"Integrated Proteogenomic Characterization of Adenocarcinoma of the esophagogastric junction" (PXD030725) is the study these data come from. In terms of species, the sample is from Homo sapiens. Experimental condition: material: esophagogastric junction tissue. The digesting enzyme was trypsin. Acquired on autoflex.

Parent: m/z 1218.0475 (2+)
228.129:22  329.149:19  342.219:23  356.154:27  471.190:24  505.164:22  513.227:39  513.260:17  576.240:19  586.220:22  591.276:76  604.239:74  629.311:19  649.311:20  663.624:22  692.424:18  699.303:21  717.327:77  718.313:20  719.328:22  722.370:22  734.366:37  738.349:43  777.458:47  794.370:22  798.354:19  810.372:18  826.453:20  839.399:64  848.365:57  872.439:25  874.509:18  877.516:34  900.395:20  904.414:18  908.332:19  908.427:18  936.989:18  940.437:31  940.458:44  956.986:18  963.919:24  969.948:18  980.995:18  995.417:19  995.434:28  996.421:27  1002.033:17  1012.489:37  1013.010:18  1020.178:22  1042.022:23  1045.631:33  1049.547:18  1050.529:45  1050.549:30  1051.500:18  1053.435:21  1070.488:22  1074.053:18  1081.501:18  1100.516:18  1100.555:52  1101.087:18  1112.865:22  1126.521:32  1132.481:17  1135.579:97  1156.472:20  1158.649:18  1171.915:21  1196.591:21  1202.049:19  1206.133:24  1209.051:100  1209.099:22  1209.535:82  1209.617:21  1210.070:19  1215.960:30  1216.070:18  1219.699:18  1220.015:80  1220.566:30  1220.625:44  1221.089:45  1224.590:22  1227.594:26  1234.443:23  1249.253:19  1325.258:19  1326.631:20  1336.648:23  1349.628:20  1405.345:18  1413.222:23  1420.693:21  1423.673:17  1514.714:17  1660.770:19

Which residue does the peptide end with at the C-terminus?
Arginine (R)

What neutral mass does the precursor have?
The m/z less the proton mass (1.00728), all multiplied by 2, is 2434.080 Da.

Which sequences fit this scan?
DASAC(+57.02)VIMFDVTNATTFSNSQR
Match probability: 99%
Also possible: -

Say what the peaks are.
505.164 = b5 | 576.240 = a6 | 586.220 = b6-H2O | 591.276 = y5 | 604.239 = b6 | 699.303 = b7-H2O | 717.327 = b7 | 738.349 = y6 | 794.370 = y14 2+ | 839.399 = y7 | 848.365 = b8 | 940.458 = y8 | 995.434 = b9 | 1081.501 = y19 2+ | 1209.051 = prec-H2O 2+ | 1209.535 = b11

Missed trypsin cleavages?
No missed sites.

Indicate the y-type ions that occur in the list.
y5, y6, y7, y8, y14 and y19.